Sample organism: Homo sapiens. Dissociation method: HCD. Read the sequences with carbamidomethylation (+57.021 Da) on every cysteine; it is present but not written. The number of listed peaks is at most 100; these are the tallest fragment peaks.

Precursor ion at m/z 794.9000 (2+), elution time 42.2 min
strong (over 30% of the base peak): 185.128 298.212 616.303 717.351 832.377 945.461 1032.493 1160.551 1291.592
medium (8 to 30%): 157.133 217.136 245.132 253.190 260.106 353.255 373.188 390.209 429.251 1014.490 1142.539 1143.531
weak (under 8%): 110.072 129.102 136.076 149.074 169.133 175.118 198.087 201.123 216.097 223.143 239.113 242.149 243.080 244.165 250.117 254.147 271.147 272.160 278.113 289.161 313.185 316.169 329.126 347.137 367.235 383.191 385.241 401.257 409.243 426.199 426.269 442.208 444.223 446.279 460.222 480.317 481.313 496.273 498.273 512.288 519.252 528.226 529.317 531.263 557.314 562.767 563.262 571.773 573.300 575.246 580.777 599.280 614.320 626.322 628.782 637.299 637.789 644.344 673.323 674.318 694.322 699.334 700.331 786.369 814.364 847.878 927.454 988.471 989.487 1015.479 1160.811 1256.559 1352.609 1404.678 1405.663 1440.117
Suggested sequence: LALMQSLDTPETNR
How sure: near certain
Other contenders: none close
Elemental formula: C66H113N19O24S
Theoretical neutral mass: 1587.7927 Da
Cleavages seen: 12 of 13
Species: Homo sapiens
Residues the ladder does not order: L1-A2
What each peak is: 175.12 is y1; 289.16 is y2; 390.21 is y3; 519.25 is y4; 616.30 is y5; 717.35 is y6; 832.38 is y7; 945.46 is y8; 1032.49 is y9; 1160.55 is y10; 580.78 is y10++; 1291.59 is y11; 1404.68 is y12; 185.13 is b2; 298.21 is b3; 429.25 is b4; 557.31 is b5; 644.34 is b6; 599.28 is y5-NH3; 699.33 is y6-H2O; 814.36 is y7-H2O; 927.45 is y8-H2O; 1014.49 is y9-H2O; 1142.54 is y10-H2O; 1143.53 is y10-NH3; 571.77 is y10-H2O++; 637.30 is y11-H2O++; 637.79 is y11-NH3++; 694.32 is y12-NH3++; 157.13 is a2; 401.26 is a4; 529.32 is a5; 198.09 is int QS-H2O; 201.12 is int SL; 216.10 is int QS; 217.14 is int LM-CO; 245.13 is int LM; 260.11 is int MQ; 316.17 is int ALM; 329.13 is int MQS-H2O; 347.14 is int MQS; 373.19 is int LMQ; 444.22 is int ALMQ; 460.22 is int LMQS